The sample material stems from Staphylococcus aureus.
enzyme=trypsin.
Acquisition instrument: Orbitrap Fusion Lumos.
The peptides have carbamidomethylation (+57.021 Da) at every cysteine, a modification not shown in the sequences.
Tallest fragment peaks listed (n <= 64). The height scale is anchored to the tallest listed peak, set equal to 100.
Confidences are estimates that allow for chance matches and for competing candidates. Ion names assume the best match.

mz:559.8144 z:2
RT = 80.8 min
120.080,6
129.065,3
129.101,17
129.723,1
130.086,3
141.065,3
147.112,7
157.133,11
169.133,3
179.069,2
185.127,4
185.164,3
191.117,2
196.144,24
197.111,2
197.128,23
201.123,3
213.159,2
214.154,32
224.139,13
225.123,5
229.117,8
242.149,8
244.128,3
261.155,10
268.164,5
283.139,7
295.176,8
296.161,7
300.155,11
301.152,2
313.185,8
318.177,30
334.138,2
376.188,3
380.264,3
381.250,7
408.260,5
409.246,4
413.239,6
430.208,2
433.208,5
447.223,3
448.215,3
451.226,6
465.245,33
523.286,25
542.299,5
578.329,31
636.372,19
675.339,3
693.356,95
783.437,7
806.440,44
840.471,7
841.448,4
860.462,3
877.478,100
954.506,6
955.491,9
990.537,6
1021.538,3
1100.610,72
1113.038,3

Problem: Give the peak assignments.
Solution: 147.112 -> y_1 +K | 261.155 -> y_2 +N | 318.177 -> y_3 +G | 465.245 -> y_4 +F | 578.329 -> y_5 +L | 693.356 -> y_6 +D | 806.440 -> y_7 +I | 877.478 -> y_8 +A | 242.149 -> b_2 +QL | 313.185 -> b_3 +A | 129.101 -> y_1-H2O | 130.086 -> y_1-NH3 | 244.128 -> y_2-NH3 | 301.152 -> y_3-NH3 | 448.215 -> y_4-NH3 | 675.339 -> y_6-H2O | 224.139 -> b_2-H2O | 225.123 -> b_2-NH3 | 295.176 -> b_3-H2O | 296.161 -> b_3-NH3 | 408.260 -> b_4-H2O | 409.246 -> b_4-NH3 | 523.286 -> b_5-H2O | 636.372 -> b_6-H2O | 783.437 -> b_7-H2O | 841.448 -> b_8-NH3 | 954.506 -> b_9-H2O | 955.491 -> b_9-NH3 | 214.154 -> a_2 | 157.133 -> int LA-CO | 185.127 -> int LA | 201.123 -> int ID-CO | 229.117 -> int ID | 300.155 -> int AID | 376.188 -> int DLF | 413.239 -> int LAID | 433.208 -> int DLFG | 120.080 -> imm. F

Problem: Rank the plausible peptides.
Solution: QLAIDLFGNK
Match probability: 0.99

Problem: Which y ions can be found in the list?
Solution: y1, y2, y3, y4, y5, y6, y7 and y8.

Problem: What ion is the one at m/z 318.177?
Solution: m/z 318.177: y_3, the last 3 residues (GNK), charge 1+.

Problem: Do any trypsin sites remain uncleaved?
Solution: Zero missed sites.

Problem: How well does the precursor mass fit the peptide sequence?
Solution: With a calculated m/z of 559.8139, the error comes to +1.0 ppm.